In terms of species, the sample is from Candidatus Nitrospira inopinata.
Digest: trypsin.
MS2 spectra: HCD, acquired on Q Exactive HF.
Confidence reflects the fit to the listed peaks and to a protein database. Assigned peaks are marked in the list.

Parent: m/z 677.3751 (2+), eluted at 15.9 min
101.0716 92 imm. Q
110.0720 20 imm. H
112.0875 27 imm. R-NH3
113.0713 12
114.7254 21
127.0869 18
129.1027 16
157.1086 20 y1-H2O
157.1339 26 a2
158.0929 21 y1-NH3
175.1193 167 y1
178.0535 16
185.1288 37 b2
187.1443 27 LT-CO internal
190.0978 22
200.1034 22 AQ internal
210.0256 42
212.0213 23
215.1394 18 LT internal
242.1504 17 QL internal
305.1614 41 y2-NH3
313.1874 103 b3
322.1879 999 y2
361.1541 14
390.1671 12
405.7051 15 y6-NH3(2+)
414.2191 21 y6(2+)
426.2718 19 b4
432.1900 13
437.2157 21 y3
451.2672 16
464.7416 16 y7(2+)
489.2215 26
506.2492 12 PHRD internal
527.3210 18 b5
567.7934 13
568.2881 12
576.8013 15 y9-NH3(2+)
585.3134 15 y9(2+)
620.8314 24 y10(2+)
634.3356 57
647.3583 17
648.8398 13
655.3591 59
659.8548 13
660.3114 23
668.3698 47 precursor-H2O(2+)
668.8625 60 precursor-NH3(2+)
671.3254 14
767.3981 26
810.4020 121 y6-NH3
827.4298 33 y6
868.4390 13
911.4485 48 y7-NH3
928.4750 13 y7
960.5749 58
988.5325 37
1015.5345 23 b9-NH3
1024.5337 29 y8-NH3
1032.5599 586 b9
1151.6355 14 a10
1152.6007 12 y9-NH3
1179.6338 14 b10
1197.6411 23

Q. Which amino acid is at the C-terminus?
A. Arginine, R.

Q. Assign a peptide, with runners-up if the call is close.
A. LAQLTPHRDFR
Estimated probability: 0.99

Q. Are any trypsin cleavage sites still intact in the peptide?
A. 1: after R8.

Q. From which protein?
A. Uncharacterized 37.6 kDa protein in cld 5'region (NITINOP_1650, A0A0S4KQA8), residues 51 to 61.

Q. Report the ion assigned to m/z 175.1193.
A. Ion: y1. m/z: 175.1193. Corresponds to the last residue (R), charge 1+.